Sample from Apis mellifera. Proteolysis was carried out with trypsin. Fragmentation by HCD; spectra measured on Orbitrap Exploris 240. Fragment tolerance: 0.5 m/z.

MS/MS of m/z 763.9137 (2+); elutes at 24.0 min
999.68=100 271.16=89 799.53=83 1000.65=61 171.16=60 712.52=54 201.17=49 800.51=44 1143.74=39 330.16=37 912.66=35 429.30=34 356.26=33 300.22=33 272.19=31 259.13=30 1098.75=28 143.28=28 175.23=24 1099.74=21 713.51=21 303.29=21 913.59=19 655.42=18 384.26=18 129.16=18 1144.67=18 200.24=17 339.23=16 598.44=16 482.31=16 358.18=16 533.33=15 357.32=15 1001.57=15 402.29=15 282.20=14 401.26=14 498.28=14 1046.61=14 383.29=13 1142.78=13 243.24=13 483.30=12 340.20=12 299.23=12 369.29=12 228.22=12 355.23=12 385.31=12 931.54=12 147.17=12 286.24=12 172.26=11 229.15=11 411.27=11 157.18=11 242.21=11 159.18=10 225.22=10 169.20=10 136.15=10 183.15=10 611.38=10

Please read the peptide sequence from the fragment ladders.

For the precursor at m/z 763.9137 in charge state 2+, the neutral mass is 1525.813 Da.

Stepping through the y ions from the C-terminus, beginning from water plus a proton (19.018):
y1 175.23: +156.21 = R
y2 303.29: +128.06 = K/Q
y3 402.29: +99.00 = V
y5 598.44: +196.15 = perhaps P + V (order unknown)
y6 655.42: +56.98 = G
y7 712.52: +57.10 = G
y8 799.53: +87.01 = S
y9 912.66: +113.13 = L/I
y10 999.68: +87.02 = S
y11 1098.75: +99.07 = V
MH+ - last y ion: 428.07 = a stretch of undetermined residues

b ions read from the N-terminal end; the starting point is a proton (1.007):
b2 171.16: +170.15 = perhaps A + V, or G + L/I (order unknown)
b3 300.22: +129.06 = E
b4 429.30: +129.08 = E

Combined: {170.15}EEVSLSGG{196.15}V(K/Q)R. These steps give only the mass of each gap. Each L may be isoleucine.

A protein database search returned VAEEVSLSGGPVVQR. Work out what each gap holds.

Gap 170.15 -> VA (170.106)
Gap 196.15 -> PV (196.121)
The peptide's calculated mass is 1525.810 Da.

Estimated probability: 0.99
Fragment annotation:
175.23  y_1 +R
303.29  y_2 +Q
402.29  y_3 +V
598.44  y_5 +PV
655.42  y_6 +G
712.52  y_7 +G
799.53  y_8 +S
912.66  y_9 +L
999.68  y_10 +S
1098.75  y_11 +V
171.16  b_2 +VA
300.22  b_3 +E
429.30  b_4 +E
157.18  y_1-H2O
286.24  y_2-NH3
384.26  y_3-H2O
282.20  b_3-H2O
411.27  b_4-H2O
143.28  a_2
401.26  a_4
713.51  y_7 M+1
800.51  y_8 M+1
913.59  y_9 M+1
1000.65  y_10 M+1
1099.74  y_11 M+1